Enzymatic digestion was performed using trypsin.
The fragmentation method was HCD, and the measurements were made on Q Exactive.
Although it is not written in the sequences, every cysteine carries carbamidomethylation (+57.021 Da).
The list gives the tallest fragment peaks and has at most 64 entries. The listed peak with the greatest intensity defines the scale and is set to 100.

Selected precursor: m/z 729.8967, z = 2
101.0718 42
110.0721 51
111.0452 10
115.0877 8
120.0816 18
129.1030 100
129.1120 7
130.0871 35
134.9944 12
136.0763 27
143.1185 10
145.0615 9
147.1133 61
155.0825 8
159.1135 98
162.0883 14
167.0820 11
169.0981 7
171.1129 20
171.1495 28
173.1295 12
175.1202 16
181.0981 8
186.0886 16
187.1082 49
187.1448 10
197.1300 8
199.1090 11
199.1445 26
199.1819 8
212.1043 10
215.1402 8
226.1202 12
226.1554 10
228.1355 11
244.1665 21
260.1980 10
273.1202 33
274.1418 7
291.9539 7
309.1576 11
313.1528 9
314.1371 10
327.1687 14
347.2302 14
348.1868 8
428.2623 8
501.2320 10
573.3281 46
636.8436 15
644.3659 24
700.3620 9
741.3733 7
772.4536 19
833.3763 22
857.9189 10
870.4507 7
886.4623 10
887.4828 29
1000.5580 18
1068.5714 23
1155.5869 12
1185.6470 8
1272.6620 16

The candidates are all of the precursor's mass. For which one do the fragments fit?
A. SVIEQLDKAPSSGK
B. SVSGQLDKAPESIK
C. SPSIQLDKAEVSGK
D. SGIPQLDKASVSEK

Choice B (SVSGQLDKAPESIK).

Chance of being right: 0.99
Peak labels: 147.1133 (y1), 260.1980 (y2), 347.2302 (y3), 573.3281 (y5), 644.3659 (y6), 772.4536 (y7), 887.4828 (y8), 1000.5580 (y9), 1185.6470 (y11), 1272.6620 (y12), 636.8436 (y12++), 187.1082 (b2), 274.1418 (b3), 886.4623 (b9), 129.1030 (y1-H2O), 130.0871 (y1-NH3), 870.4507 (y8-NH3), 169.0981 (b2-H2O), 313.1528 (b4-H2O), 159.1135 (a2), 273.1202 (internal SGQ), 314.1371 (internal PES), 101.0718 (imm. Q)